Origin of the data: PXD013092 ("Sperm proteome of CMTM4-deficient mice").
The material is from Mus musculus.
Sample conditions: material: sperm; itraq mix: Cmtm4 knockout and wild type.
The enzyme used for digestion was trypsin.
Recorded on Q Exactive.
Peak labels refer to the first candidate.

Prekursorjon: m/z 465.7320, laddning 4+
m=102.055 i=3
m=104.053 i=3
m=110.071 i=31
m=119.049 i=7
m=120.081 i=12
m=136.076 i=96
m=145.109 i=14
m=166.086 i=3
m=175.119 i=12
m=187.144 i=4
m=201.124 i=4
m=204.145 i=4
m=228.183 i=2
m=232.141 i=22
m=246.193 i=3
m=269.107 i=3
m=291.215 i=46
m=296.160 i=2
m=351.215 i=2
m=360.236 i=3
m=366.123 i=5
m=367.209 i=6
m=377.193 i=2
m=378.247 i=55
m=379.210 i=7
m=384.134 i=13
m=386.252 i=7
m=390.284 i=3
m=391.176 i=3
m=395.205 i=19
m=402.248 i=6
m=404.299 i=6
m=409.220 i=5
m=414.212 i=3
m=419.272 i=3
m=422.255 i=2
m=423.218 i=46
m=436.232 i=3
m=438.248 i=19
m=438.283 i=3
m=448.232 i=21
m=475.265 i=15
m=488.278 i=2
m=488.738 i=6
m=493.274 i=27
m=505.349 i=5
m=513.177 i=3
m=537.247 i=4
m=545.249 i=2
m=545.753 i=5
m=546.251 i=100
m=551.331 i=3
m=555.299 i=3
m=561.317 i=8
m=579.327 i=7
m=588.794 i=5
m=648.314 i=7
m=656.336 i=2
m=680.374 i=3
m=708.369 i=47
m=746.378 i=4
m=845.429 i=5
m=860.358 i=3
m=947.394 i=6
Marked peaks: 291.215 = y1+ +K(+144.10), 378.247 = y2+ +S, 493.274 = y3+ +D, 656.336 = y4+ +Y, 232.141 = b1+ +(+144.10)-S, 379.210 = b2+ +F, 579.327 = b4+ +SL, 708.369 = b5+ +E, 845.429 = b6+ +H, 423.218 = b6++, 488.738 = b7++ +M, 546.251 = b8++ +D, 360.236 = y2-H2O+, 475.265 = y3-H2O+, 448.232 = b3-H2O+, 561.317 = b4-H2O+, 414.212 = b6-H2O++, 537.247 = b8-H2O++, 204.145 = a1+, 351.215 = a2+, 438.248 = a3+, 551.331 = a4+, 680.374 = a5+, 201.124 = internal-SL, 269.107 = internal-HM, 384.134 = internal-HMD, 513.177 = internal-EHMD, 102.055 = immonium E, 104.053 = immonium M, 110.071 = immonium H, 120.081 = immonium F, 136.076 = immonium Y, 145.109 = whole tag
Candidate: (+144.10)-SFSLEHMDIYDSK(+144.10), 99%
Modifications: an iTRAQ 4-plex tag on the N-terminus and an iTRAQ 4-plex tag on K13
Precursor mass error: -1.4 ppm
Bond coverage: 11 of 12
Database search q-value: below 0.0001
Species: Mus musculus
Precursor neutral mass: 1858.899 Da
Order taken from the database: S3-L4